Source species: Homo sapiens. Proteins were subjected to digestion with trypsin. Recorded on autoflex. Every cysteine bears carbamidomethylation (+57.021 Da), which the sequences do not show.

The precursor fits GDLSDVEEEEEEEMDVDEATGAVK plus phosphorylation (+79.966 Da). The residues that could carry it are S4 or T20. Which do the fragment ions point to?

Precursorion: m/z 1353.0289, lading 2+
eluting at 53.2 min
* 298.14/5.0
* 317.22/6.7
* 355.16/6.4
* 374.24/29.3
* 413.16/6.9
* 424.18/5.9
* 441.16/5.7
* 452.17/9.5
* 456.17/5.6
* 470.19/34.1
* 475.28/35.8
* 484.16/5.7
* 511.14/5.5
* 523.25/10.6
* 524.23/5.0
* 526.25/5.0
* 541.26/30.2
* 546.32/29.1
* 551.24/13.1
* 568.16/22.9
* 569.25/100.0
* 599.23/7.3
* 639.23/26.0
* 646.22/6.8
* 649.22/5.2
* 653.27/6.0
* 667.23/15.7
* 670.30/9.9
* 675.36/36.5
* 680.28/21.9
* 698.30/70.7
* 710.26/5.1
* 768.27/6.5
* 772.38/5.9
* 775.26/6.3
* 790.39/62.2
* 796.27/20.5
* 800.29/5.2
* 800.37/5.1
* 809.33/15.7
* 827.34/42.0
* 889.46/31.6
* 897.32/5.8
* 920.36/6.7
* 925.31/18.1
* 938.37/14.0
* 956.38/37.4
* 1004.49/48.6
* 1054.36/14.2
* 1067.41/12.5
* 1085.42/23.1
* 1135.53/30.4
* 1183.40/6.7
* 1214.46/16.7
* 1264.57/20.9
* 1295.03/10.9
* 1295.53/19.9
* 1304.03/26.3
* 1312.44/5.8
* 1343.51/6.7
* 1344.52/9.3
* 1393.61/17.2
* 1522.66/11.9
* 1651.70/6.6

The modification sits at S4, so the peptide is GDLS(ph)DVEEEEEEEMDVDEATGAVK. Placement on S4 fits y7 at 675.36, y8 at 790.39 and y10 at 1004.49; placement on T20 does not.

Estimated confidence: 99%
Peak identities:
m/z 317.22: y3
m/z 355.16: b4-H3PO4
m/z 374.24: y4
m/z 470.19: b5-H3PO4
m/z 475.28: y5
m/z 511.14: int. DLS(ph)D
m/z 546.32: y6
m/z 568.16: b5
m/z 569.25: b6-H3PO4
m/z 639.23: a6
m/z 649.22: b6-H2O
m/z 667.23: b6
m/z 675.36: y7
m/z 698.30: b7-H3PO4
m/z 768.27: a7
m/z 772.38: y8-H2O
m/z 790.39: y8
m/z 796.27: b7
m/z 827.34: b8-H3PO4
m/z 889.46: y9
m/z 897.32: a8
m/z 925.31: b8
m/z 956.38: b9-H3PO4
m/z 1004.49: y10
m/z 1054.36: b9
m/z 1085.42: b10-H3PO4
m/z 1135.53: y11
m/z 1183.40: b10
m/z 1214.46: b11-H3PO4
m/z 1264.57: y12
m/z 1304.03: p-H3PO4++
m/z 1312.44: b11
m/z 1343.51: b12-H3PO4
m/z 1344.52: p-NH3++
m/z 1393.61: y13
m/z 1522.66: y14
m/z 1651.70: y15